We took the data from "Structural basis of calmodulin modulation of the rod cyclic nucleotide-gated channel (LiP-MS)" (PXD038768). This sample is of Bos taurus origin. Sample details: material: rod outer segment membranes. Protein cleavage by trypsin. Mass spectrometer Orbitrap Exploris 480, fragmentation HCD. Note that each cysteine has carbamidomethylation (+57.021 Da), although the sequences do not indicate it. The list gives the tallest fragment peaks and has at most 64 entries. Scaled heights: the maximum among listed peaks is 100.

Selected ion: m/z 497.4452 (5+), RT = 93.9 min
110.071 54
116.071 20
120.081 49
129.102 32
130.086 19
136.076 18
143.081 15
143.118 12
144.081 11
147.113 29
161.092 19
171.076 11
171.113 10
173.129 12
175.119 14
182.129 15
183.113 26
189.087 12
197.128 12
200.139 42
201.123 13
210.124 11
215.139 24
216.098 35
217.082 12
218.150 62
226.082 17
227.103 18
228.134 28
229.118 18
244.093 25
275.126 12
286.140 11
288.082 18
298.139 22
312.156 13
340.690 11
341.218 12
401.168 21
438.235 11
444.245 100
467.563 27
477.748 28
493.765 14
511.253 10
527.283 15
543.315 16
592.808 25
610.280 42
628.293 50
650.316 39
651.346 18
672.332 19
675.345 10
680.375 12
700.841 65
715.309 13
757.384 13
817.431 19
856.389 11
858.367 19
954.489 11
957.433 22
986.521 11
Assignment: QVLDGDVNELTDMVHHHVPEAK - 99%
PTMs: none | Precursor error: -0.6 ppm | Share of listed intensity explained: 73% | Backbone bonds with an ion: 15 of 21 | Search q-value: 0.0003 | Precursor neutral mass: 2482.190 Da | Peptide ends: one end was not made by the enzyme
Labelled peaks: 444.25 y(4), 700.84 y(12)(2+), 218.15 y(2), 110.07 imm H, 628.29 b(6), 610.28 b(6)-18, 200.14 a(2), 650.32 y(11)(2+), 216.10 NE-28 internal, 129.10 y(1)-18, 147.11 y(1), 228.13 b(2), 477.75 y(8)(2+), 467.56 y(12)(3+), 244.09 NE internal, 592.81 y(10)(2+), 215.14 LT internal, 298.14 PEA internal, 401.17 LDGD internal, 130.09 y(1)-17, 817.43 y(7), 227.10 PE internal, 288.08 DGD internal, 229.12 LD internal, 226.08 NE-18 internal, 543.32 y(5), 527.28 y(9)(2+), 201.12 y(2)-17, 757.38 y(13)(2+), 275.13 HH internal, 189.09 TD-28 internal, 217.08 TD internal, 197.13 VP internal, 341.22 b(3), 680.38 y(6), 286.14 LDG internal, 954.49 y(8), 210.12 b(2)-18, 438.24 b(4)-18, 340.69 y(6)(2+), 511.25 VHHH internal